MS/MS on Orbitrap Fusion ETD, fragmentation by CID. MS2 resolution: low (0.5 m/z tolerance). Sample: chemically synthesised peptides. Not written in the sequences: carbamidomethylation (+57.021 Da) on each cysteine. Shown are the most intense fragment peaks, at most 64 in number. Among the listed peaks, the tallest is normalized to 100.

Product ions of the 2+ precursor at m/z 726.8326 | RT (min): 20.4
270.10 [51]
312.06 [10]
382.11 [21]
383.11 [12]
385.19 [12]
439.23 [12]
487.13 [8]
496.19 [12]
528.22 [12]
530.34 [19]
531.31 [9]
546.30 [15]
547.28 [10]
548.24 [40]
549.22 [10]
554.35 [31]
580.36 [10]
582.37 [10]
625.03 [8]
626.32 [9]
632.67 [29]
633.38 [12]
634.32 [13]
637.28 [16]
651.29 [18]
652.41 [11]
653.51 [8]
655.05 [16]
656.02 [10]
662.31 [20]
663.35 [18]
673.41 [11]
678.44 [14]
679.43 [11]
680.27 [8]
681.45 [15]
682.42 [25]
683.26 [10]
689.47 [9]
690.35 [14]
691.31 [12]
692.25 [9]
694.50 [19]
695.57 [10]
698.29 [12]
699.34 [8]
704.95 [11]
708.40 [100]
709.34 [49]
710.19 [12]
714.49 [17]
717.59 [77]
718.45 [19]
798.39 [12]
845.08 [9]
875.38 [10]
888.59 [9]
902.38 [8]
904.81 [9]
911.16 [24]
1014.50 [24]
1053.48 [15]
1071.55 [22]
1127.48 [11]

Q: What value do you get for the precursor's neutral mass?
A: 1451.651 Da, from (m/z − 1.00728) × 2.

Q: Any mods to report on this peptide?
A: None.

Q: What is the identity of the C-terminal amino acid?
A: Histidine, H.

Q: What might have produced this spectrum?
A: STHLSESESLPEH
Confidence: very high, 99%

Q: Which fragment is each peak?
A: {"y(3)": 382.11, "b(4)": 439.23, "y(5)": 582.37, "b(6)-H2O": 637.28, "precursor-H2O 2+": 717.59, "y(7)": 798.39, "y(9)": 1014.50, "b(10)-H2O": 1053.48, "b(10)": 1071.55, "y(10)": 1127.48}

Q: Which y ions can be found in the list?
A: y3, y5, y7, y9 and y10.

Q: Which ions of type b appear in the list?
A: b4 and b10.

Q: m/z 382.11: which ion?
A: You are looking at y(3) at m/z 382.11, which corresponds to the last 3 residues (PEH), charge 1+.